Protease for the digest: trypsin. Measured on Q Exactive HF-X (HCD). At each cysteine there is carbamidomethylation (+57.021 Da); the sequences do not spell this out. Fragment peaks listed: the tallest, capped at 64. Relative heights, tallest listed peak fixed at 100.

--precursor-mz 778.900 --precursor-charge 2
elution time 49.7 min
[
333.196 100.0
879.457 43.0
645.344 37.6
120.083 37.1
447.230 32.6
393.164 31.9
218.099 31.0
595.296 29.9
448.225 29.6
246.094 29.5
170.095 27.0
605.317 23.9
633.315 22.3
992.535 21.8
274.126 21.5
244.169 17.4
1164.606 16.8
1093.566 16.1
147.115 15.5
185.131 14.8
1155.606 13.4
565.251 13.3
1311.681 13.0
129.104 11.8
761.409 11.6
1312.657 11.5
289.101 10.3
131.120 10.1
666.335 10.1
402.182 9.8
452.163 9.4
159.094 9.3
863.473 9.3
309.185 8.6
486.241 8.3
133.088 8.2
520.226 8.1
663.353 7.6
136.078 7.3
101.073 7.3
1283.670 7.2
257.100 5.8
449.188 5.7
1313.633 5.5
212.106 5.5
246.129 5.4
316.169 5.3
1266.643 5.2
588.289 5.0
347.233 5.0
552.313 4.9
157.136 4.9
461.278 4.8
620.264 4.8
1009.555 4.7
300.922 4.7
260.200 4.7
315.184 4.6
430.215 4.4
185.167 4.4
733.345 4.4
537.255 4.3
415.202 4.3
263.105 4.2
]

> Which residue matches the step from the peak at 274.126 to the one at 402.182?
For a gap of 128.056, the match is glutamine (Q), with residue mass 128.059.

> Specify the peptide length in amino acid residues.
Length: 12 residues.

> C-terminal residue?
Residue: lysine (K).

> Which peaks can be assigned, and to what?
147.115 y1, 260.200 y2, 552.313 y4, 879.457 y7, 992.535 y8, 1155.606 y9, 1283.670 y10, 274.126 b2, 402.182 b3, 565.251 b4, 129.104 y1-H2O, 1266.643 y10-NH3, 246.129 a2, 537.255 a4, 452.163 internal CQY, 620.264 internal PTEYE, 733.345 internal PTEYEL, 101.073 immonium Q, 136.078 immonium Y

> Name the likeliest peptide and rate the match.
1. ICQYLPTEYELK - secure, 99%

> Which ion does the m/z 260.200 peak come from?
m/z 260.200 corresponds to y2, i.e. the last 2 residues (LK), charge 1+.

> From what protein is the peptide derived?
GNAT family N-acetyltransferase (RAK27_05695, A0AAW9JRJ6, Carnobacterium maltaromaticum), residues 97 to 108.

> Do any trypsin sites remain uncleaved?
Count: 0.

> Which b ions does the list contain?
b2, b3 and b4.